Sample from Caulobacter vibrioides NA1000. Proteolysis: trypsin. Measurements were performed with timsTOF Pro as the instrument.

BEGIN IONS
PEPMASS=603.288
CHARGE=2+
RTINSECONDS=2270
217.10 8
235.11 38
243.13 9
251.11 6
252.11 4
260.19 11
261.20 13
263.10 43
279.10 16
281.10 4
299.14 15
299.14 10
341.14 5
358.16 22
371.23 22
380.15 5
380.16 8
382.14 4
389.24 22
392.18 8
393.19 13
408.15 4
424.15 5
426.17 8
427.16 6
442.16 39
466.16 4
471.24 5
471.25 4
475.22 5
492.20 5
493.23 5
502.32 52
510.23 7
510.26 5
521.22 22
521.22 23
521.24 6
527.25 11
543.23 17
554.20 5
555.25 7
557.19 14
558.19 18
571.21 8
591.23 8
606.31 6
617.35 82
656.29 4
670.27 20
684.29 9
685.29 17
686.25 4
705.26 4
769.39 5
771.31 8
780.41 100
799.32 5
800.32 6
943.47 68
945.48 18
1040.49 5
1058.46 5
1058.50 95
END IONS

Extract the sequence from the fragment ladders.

The precursor has m/z 603.288 and charge 2+, which gives a neutral mass of 1204.561 Da.

y series, read from the C-terminus, starting from water plus a proton (19.018):
y2 260.19: +241.17 = a mass that would fit K + L/I
y3 389.24: +129.05 = E
y4 502.32: +113.08 = L/I
y5 617.35: +115.03 = D
y6 780.41: +163.06 = Y
y7 943.47: +163.06 = Y
y8 1058.50: +115.03 = D
Between the last y ion and the whole peptide (MH+): 147.07 = F

Starting from a proton (1.007), the b series reads from the N-terminus:
b2 263.10: +262.09 = a mass that would fit D + F, or M + M
b3 426.17: +163.07 = Y

Putting the steps together: FDYYDLE{241.17}. This is not a full sequence. I and L are not distinguished.

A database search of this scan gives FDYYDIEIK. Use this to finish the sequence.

The gap of 241.17 is IK, calculated 241.179.
The peptide's calculated mass is 1204.565 Da.

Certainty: 99%
Annotation: 235.11: a2 | 243.13: int. IE | 260.19: y2 | 263.10: b2 | 279.10: int. DY | 358.16: int. DIE | 371.23: y3-H2O | 389.24: y3 | 408.15: b3-H2O | 426.17: b3 | 442.16: int. DYY | 502.32: y4 | 521.22: int. YDIE | 521.24: y8-NH3++ | 557.19: int. DYYD | 617.35: y5 | 686.25: b5-H2O | 780.41: y6 | 799.32: b6-H2O | 943.47: y7 | 1040.49: y8-H2O | 1058.50: y8